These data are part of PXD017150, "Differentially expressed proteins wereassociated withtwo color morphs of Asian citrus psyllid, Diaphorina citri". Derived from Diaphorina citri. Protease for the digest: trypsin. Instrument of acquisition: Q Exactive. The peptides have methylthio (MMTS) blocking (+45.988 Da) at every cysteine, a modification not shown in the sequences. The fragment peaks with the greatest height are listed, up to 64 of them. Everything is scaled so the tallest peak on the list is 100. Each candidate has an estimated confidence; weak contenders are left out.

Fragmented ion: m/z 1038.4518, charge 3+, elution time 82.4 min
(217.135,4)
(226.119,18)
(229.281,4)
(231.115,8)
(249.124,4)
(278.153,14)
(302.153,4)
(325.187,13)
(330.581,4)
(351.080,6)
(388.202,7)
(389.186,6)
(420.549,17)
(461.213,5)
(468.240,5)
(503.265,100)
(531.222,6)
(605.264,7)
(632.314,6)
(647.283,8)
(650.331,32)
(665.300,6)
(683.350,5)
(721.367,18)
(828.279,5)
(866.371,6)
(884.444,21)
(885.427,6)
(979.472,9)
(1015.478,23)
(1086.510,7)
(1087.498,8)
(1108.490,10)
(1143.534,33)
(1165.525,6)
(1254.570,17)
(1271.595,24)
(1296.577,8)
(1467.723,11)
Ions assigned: 226.119 int PQ | 231.115 b2 | 249.124 int TF | 278.153 y2 | 302.153 b3 | 325.187 int PVQ | 351.080 int SCN | 388.202 y3-H2O | 389.186 y3-NH3 | 503.265 y4 | 647.283 b6-H2O | 650.331 y5 | 665.300 b6 | 721.367 y6 | 866.371 b8 | 884.444 y7 | 979.472 b9 | 1015.478 y8 | 1086.510 y9 | 1108.490 b10 | 1143.534 y10 | 1165.525 b11 | 1254.570 y11-NH3 | 1271.595 y11 | 1296.577 b12 | 1467.723 y13
Proposed peptide: MVADTFNSIEGMSCNPVQGAMYAFPQMK, high, 99%
Mods: only the fixed ones; Chemical formula: C133H205N33O41S6; Calculated mass: 3112.3295 Da; Mass error: +1.3 ppm; Matched intensity: 84%; Backbone bonds with an ion: 18 of 27; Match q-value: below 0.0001; Protein's organism: Diaphorina citri; Residues the ladder does not order: M1-V2, D4-F6, N7-S8, S13-N15, P16-V17, P25-Q26, M27-K28